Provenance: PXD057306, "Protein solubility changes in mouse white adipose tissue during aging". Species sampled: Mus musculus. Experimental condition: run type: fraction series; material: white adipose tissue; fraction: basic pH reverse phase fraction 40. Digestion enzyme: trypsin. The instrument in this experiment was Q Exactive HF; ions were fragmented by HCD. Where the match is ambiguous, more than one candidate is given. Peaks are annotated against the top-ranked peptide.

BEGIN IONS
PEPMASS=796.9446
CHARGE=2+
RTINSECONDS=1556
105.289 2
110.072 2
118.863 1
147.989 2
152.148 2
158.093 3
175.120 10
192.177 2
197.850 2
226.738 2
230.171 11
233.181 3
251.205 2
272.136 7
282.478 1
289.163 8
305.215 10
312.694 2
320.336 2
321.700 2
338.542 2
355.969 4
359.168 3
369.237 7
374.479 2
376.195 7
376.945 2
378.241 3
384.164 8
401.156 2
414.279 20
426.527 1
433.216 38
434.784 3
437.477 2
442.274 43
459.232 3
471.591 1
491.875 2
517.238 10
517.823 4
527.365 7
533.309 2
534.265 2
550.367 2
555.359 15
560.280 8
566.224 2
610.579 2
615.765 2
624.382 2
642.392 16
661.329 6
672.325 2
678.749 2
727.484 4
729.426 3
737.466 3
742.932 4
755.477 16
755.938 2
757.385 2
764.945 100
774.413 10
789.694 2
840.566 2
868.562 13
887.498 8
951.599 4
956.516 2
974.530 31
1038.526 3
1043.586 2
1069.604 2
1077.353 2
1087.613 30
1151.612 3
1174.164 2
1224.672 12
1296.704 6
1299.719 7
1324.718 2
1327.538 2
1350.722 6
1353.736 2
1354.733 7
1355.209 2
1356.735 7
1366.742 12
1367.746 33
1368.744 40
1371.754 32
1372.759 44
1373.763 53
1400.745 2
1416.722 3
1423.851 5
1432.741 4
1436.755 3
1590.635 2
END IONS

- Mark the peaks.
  {"precursor-CH4SO^2": 764.945, "b1": 442.274, "y9-CH4SO": 974.530, "y10-CH4SO": 1087.613, "a1": 414.279, "b3": 642.392, "b4": 755.477, "b2": 555.359, "b5": 868.562, "cleaved tag": 305.215, "y7-CH4SO": 774.413, "y1": 175.120, "y8-CH4SO": 887.498, "y2": 289.163, "y5-CH4SO": 560.280, "y2-NH3": 272.136, "y3": 376.195, "a2": 527.365, "y6-CH4SO": 661.329, "a4": 727.484, "b6-H2O": 951.599, "y4-CH4SO": 459.232, "y3-NH3": 359.168, "y1-NH3": 158.093, "b4-H2O": 737.466, "y10": 1151.612, "b5^2": 434.784, "y9": 1038.526, "b10-H2O": 1400.745, "b3-H2O": 624.382, "imm(H)": 110.072, "a5": 840.566}

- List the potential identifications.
  [TMTpro]-HLSLLTTM[Oxidation]SNR [0.99]